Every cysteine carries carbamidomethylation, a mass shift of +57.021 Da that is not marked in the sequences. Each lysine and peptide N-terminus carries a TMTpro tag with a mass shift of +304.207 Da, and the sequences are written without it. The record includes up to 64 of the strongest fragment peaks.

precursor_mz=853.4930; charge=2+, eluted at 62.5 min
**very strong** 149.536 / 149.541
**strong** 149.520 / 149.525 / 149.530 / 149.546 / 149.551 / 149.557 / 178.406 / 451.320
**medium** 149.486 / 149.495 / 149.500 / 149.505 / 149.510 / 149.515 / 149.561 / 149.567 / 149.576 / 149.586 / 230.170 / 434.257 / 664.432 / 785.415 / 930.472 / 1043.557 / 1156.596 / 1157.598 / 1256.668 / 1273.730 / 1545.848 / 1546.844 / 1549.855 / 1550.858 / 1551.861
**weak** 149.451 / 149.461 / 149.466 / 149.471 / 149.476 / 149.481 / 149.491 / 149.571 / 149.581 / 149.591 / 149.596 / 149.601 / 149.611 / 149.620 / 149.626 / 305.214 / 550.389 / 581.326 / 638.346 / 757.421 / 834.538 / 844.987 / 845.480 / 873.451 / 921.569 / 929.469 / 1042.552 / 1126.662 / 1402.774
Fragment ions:
451.32  y1 +K
550.39  y2 +V
664.43  y3 +N
834.54  y5 +GL
921.57  y6 +S
434.26  b1 +E
581.33  b2 +F
638.35  b3 +G
785.42  b4 +F
929.47  b6 +SG
1042.55  b7 +L
1156.60  b8 +N
757.42  a4
305.21  intact tag
Candidates:
* EFGFSGLNVK: 90%
Mods: only the fixed ones; Formula: C67[13C]14H126N14[15N]4O21; Theoretical neutral mass: 1704.9696 Da; Precursor error: +1.1 ppm; Cleavages seen: 9 of 9; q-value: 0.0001; Protein: Cytoskeleton-associated protein 5 (CKAP5, Q14008); Protein's organism: Homo sapiens; Precursor neutral mass: 1704.971 Da

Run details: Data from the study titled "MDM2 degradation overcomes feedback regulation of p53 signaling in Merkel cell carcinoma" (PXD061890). The biological source of the sample is Homo sapiens. The digest was prepared with trypsin. The instrument was Orbitrap Fusion Lumos, and the fragmentation method was HCD.